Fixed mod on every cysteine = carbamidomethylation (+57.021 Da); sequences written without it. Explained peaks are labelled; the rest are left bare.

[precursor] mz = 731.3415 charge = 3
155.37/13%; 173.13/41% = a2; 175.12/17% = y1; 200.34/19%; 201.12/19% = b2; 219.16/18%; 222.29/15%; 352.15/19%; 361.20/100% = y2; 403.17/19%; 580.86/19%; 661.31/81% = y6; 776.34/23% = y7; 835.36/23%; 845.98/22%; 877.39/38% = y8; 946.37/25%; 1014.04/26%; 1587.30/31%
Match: SIMTDLYYLSQTDGAGDWR, 90%
Modified residues: none | Chemical formula: C96H142N24O33S | From protein: Alpha-(1,6)-fucosyltransferase (Fut8, Q9WTS2) | Species: Mus musculus | Observed mass: 2191.003 Da | Residues whose order the peaks leave open: S1-I2, M3-Q11, G14-D17

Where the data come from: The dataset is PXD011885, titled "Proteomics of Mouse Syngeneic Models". Origin (species): Mus musculus. Sample conditions: strain: RENCA; tumor type: renal cancer; extract: membrane-enriched fraction. The digesting enzyme was trypsin. Spectra were acquired by HCD fragmentation; the instrument was Q Exactive.